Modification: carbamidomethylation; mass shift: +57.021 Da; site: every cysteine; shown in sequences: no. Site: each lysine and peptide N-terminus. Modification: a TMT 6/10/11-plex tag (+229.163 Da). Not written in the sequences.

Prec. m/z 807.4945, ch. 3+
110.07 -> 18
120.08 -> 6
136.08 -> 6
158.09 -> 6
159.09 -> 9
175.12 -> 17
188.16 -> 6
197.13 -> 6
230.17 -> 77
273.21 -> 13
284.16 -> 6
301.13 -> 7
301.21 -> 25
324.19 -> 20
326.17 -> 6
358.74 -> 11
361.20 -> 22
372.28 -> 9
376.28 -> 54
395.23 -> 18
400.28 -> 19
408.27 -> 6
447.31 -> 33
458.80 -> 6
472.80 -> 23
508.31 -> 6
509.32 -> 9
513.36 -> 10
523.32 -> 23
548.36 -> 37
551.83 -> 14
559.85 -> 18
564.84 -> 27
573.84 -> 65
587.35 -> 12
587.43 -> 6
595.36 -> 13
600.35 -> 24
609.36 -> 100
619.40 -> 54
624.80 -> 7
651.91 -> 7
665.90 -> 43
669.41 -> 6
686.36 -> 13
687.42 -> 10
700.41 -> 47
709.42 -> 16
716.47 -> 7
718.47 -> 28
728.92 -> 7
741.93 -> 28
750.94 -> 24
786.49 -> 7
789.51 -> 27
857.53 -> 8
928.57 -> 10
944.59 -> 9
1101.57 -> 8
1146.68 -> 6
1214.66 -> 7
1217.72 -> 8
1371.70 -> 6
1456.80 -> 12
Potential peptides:
#1 KEVETTALSTIAVATAK - 0.99
Modifications: only the fixed ones | Elemental formula: C99[13C]12H193N22[15N]3O33 | Calculated mass: 2419.4506 Da | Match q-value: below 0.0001 | Protein: Titin (Ttn, A2ASS6) | Species: Mus musculus | Neutral mass: 2419.462 Da
Assignments:
230.17 tag ion
358.74 b2 2+
376.28 y1
408.27 b3 2+
447.31 y2
472.80 b4 2+
523.32 b5 2+
548.36 y3
564.84 b6-H2O 2+
573.84 b6 2+
587.43 b1
600.35 b7-H2O 2+
609.36 b7 2+
619.40 y4
665.90 b8 2+
700.41 b9-H2O 2+
709.42 b9 2+
716.47 b2
718.47 y5
750.94 b10-H2O 2+
789.51 y6
944.59 b4
1146.68 b6
1217.72 b7

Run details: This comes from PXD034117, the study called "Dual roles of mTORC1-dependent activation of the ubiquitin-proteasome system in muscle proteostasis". Species sampled: Mus musculus. enzyme=trypsin. Recorded on Q Exactive HF.